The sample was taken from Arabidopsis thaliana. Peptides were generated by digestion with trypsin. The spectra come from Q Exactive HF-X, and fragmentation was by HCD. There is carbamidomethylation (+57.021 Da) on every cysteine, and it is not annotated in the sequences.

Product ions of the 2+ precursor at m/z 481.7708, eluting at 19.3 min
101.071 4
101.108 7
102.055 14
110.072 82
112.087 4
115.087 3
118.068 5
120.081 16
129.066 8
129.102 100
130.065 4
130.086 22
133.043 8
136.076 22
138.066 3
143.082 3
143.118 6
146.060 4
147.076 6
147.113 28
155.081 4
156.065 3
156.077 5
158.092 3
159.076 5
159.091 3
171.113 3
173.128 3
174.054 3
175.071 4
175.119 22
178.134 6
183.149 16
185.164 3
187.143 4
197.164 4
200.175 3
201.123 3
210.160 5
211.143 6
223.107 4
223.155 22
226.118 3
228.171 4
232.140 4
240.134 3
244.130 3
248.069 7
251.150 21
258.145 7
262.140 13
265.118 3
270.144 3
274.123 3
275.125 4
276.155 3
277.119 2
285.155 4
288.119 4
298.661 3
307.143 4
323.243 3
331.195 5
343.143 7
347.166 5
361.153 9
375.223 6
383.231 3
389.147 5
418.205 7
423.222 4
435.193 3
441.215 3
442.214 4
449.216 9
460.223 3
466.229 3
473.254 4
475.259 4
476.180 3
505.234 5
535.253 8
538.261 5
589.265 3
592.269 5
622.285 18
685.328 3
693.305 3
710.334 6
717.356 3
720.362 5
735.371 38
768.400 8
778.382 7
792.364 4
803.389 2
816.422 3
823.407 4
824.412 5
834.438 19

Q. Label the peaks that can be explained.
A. y1 = 147.113 | y2 = 262.140 | y3 = 375.223 | y4 = 535.253 | y5 = 622.285 | y6 = 735.371 | y7 = 834.438 | b2 = 228.171 | b7 = 816.422 | y1-H2O = 129.102 | y1-NH3 = 130.086 | y2-H2O = 244.130 | y6-H2O = 717.356 | b2-H2O = 210.160 | b2-NH3 = 211.143 | b3-H2O = 323.243 | a1 = 101.108 | a2 = 200.175 | precursor-NH3++ = 473.254 | LSC-H2O internal = 343.143 | LSC internal = 361.153 | CID internal = 389.147 | VLSC internal = 460.223 | SCID internal = 476.180 | imm. C(cam) = 133.043

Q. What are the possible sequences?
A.
1. KVLSCIDK - very high

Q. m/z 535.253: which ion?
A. m/z 535.253 is labelled y4, which refers to the last 4 residues (CIDK), charge 1+.

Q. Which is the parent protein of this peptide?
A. ATPase 1, plasma membrane-type (AHA1, P20649), residues 442 to 449 (other genes whose proteins hold it: 1).

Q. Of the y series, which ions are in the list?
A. y1, y2, y3, y4, y5, y6 and y7.

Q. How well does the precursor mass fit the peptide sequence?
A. Computed m/z 481.7706, giving +0.4 ppm error.